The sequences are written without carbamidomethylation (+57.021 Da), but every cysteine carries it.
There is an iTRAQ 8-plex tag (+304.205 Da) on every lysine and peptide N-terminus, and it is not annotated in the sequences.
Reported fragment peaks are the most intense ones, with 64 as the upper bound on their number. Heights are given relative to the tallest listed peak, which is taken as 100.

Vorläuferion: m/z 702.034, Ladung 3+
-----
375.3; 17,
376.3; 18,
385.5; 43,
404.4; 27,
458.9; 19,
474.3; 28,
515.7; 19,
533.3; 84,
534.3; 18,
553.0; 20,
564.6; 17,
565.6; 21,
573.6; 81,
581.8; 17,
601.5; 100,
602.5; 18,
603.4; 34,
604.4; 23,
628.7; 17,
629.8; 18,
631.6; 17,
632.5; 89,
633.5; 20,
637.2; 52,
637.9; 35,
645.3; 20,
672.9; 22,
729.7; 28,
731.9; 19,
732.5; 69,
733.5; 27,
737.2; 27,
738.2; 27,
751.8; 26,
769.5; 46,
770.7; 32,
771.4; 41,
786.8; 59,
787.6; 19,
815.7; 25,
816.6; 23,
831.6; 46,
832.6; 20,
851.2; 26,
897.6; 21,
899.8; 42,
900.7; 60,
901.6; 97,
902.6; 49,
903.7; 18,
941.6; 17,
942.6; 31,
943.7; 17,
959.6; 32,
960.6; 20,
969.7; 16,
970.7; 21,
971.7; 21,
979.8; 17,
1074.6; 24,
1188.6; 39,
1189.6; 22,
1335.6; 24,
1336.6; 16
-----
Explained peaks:
y3 +SIR 375.3
y4 +V 474.3
y5 +E 603.4
y6 +E 732.5
y7 +V 831.6
y8 +Q 959.6
y9 +D 1074.6
y10 +N 1188.6
y11 +F 1335.6
y12++ +H 737.2
y13++ +V 786.8
y14++ +E 851.2
b1 +V 404.4
b2 +E 533.3
b3 +V 632.5
b4 +H 769.5
b4++ 385.5
b5++ +F 458.9
b7++ +ND 573.6
b8++ +Q 637.2
b10++ +VE 751.8
y8-H2O 941.6
a1 376.3
b2 isotope 534.3
b3 isotope 633.5
y6 isotope 733.5
y7 isotope 832.6
y8 isotope 960.6
y10 isotope 1189.6
y11 isotope 1336.6
Proposed sequence: VEVHFNDQVEEVSIR
Confidence: 0.99
Could also be: none in contention
Modifications: only the fixed ones
Calculated mass: 2103.0903 Da
Matched intensity: 52%
Bonds covered: 12 of 14
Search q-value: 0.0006
Observed mass: 2103.080 Da
Stretches of unproven order: S13-R15

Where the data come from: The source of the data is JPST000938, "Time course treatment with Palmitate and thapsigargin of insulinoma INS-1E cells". The sample material stems from Rattus rattus. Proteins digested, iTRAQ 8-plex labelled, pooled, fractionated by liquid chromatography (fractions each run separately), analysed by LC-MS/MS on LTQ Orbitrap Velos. Recorded for this sample: material: INS-1E insulinoma cells; strain: INS-1E. Digest: trypsin. How were the spectra acquired? On LTQ Orbitrap Velos, using CID. MS2 resolution: low (0.5 m/z tolerance).